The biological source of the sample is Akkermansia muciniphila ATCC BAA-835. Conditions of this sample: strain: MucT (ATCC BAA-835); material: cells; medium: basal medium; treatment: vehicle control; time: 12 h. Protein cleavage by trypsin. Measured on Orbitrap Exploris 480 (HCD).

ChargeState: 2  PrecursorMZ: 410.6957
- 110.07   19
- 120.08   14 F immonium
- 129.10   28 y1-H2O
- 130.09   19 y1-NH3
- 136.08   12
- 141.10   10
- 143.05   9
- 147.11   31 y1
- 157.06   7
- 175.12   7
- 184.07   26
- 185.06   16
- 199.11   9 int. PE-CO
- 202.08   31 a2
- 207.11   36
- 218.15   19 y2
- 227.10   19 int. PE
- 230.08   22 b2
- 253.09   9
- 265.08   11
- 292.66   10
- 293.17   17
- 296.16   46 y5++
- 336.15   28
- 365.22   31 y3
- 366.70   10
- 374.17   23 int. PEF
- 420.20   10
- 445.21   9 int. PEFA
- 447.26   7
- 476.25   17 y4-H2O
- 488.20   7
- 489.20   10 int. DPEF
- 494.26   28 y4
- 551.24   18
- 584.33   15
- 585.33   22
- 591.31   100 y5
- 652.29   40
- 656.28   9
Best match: NDPEFAK (99%)
Modified residues: none
Chemical formula: C36H53N9O13
Mass error: +0.7 ppm
Intensity explained: 56%
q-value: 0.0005
Taxon: Akkermansia muciniphila
Residues whose order the peaks leave open: N1-D2